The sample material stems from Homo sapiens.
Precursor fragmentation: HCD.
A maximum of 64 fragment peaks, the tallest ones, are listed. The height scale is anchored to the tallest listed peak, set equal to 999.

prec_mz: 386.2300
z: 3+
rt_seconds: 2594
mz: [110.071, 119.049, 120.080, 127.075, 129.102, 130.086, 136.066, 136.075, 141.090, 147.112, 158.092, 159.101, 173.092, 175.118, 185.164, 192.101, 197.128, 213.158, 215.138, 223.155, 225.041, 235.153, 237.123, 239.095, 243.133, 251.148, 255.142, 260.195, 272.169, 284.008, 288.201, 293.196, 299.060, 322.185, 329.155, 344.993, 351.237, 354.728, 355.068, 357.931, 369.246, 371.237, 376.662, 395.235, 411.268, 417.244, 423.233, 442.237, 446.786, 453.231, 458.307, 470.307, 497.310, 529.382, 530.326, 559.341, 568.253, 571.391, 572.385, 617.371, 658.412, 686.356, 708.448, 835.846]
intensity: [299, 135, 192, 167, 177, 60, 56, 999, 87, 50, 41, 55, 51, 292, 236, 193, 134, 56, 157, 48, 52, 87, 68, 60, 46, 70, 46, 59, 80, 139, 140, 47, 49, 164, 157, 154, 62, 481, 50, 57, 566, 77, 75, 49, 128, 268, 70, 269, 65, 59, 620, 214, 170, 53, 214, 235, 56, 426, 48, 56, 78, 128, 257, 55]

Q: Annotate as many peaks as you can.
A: y1 (175.118), y2 (288.201), y4 (458.307), y5 (571.391), y6 (708.448), y6++ (354.728), y7++ (411.268), y8++ (446.786), y9++ (497.310), y1-NH3 (158.092), a2 (237.123), internal-TA (173.092), internal-VL-CO (185.164), internal-VL (213.158), internal-LH-CO (223.155), internal-LH (251.148), internal-ALH (322.185), internal-TALH (423.233), immonium H (110.071), immonium Y (136.075)

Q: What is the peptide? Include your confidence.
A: YTALHIAVLR
Confidence: secure, 99%

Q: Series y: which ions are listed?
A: y1, y2, y4, y5, y6, y7, y8 and y9.

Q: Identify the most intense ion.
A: At m/z 136.075 the ion is immonium Y, which denotes the immonium ion of tyrosine.

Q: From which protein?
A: Ankyrin repeat and SOCS box protein 6 (ASB6, Q9NWX5), residues 104 to 113.